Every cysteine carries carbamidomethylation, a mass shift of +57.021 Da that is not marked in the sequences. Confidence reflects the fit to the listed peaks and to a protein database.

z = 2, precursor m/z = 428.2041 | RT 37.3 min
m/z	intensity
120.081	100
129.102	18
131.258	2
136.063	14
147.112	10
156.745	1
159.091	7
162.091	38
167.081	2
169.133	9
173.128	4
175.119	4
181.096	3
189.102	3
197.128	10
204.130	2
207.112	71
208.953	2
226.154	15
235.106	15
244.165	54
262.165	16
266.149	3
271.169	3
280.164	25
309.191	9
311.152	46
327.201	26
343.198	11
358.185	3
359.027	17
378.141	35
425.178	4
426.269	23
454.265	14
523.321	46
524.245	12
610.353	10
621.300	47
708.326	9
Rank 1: FSPVT[+79.9663]PK (confident)
Modifications: phosphorylation on T5
Calculated mass: 854.3939 Da
Cleavages seen: 6 of 6
Organism: Homo sapiens
Measured neutral mass: 854.394 Da
Peak identities:
- 120.081: imm(F)
- 129.102: y1-H2O
- 147.112: y1
- 169.133: int(PV-CO)
- 197.128: int(PV)
- 207.112: a2
- 226.154: y2-H2O
- 235.106: b2
- 244.165: y2
- 262.165: y5-H3PO4^2+
- 311.152: y5^2+
- 327.201: y3-H3PO4
- 378.141: int(PVT[+79.9663])
- 425.178: y3
- 426.269: y4-H3PO4
- 523.321: y5-H3PO4
- 524.245: y4
- 610.353: y6-H3PO4
- 621.300: y5
- 708.326: y6

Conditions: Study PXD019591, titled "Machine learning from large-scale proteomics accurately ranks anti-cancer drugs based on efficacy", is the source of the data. The sample was sourced from Homo sapiens. The protease used was trypsin. Source instrument: Q Exactive Plus.